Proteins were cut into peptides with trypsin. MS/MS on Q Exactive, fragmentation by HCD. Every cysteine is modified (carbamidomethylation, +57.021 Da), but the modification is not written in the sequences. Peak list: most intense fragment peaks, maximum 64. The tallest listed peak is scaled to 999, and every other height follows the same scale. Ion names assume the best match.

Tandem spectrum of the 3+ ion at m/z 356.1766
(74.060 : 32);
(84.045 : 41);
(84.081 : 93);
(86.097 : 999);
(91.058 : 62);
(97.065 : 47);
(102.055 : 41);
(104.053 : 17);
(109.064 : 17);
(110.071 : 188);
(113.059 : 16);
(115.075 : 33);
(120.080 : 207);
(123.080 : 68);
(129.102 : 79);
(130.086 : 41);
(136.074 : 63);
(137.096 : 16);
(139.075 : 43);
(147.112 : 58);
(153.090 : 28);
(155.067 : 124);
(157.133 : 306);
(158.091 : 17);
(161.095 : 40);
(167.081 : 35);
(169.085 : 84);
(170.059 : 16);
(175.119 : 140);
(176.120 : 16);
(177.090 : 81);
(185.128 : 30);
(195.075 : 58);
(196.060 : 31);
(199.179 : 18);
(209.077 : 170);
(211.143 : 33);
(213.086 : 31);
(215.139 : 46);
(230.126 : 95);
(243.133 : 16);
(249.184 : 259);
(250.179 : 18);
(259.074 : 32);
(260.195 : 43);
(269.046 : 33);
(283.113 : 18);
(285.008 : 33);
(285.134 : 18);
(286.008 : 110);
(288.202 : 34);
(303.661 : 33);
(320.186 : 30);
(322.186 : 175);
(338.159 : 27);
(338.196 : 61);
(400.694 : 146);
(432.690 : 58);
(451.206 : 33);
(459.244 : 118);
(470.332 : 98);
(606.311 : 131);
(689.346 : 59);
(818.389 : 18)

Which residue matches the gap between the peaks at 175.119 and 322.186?
Difference 147.067, in line with phenylalanine (F) (residue mass 147.068).

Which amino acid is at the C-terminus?
R, that is, arginine.

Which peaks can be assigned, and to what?
ion	m/z
y1	175.119
y2	322.186
y3	459.244
y3++	230.126
y4	606.311
y4++	303.661
b2	185.128
y1-NH3	158.091
y5-CH4SO	689.346
y6-CH4SO	818.389
y6-H2O++	432.690
a2	157.133
internal-IE-CO	215.139
internal-IE	243.133
internal-FH	285.134
E-H2O immonium	84.045
L/I immonium	86.097
E immonium	102.055
M immonium	104.053
H immonium	110.071
F immonium	120.080
y1 13C	176.120

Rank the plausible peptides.
1. AIEM(+15.99)FHFR (99%)